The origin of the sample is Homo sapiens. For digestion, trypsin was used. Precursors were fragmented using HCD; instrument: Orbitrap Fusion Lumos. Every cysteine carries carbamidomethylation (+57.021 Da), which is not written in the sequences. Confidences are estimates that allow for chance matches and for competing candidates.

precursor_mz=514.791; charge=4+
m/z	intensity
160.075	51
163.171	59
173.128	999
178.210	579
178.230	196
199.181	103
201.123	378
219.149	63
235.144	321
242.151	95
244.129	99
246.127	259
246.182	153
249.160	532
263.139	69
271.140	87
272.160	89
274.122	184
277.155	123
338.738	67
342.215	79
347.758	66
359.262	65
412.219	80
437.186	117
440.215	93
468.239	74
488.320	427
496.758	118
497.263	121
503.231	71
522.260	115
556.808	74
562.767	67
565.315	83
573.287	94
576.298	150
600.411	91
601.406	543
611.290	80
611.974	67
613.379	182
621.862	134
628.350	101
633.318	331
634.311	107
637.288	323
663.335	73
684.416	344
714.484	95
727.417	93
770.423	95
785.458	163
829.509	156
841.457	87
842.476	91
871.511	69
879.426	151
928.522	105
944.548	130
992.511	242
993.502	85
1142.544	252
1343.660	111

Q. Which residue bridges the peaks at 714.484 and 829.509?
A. The gap amounts to 115.025; the matching residue is aspartate (D) at residue mass 115.027.

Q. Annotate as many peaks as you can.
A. 246.18 y2, 488.32 y3, 601.41 y4, 714.48 y5, 829.51 y6, 944.55 y7, 565.32 y9^2, 842.48 y14^2, 928.52 y16^2, 201.12 b2, 272.16 b3, 727.42 b7, 556.81 b11^2, 173.13 a2, 412.22 int(PTVN)

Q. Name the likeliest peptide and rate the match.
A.
- SLATTRPTVNADDLLK(gg)VK (0.98)

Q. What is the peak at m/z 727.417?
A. You are looking at b7 at m/z 727.417, which corresponds to the first 7 residues (SLATTRP), charge 1+.

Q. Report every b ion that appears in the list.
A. b2, b3, b7 and b11.

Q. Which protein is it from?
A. Vacuolar protein sorting-associated protein 4A (VPS4A, Q9UN37), residues 410 to 427.